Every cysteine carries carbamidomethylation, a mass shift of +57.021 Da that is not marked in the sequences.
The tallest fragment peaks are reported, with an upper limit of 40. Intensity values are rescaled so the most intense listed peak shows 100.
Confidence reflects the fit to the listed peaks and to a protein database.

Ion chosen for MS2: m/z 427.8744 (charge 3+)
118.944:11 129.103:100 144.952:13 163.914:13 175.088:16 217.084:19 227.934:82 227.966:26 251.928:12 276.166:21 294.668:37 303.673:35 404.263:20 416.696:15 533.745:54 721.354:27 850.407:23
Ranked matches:
* SKSEEDW[Oxidation]KTR (90%)
Modified residues: oxidation on W7
Molecular formula: C53H84N16O21
Error: +1.3 ppm
Matched intensity: 48%
Cleavages seen: 6 of 9
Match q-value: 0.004
Precursor neutral mass: 1280.601 Da
Order not fixed by the main ion series: S1-K2, S3-E4, T9-R10
Fragment matches:
276.166 y2+
404.263 y3+
303.673 y4++
721.354 y5+
850.407 y6+
533.745 y8++
294.668 y4-H2O++
416.696 y6-H2O++
217.084 int SE

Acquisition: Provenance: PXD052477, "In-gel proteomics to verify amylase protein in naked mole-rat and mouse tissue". Organisms in this study: Mus musculus and Heterocephalus glaber. The proteins were cleaved with trypsin. MS2 spectra: HCD, acquired on Orbitrap Exploris 480.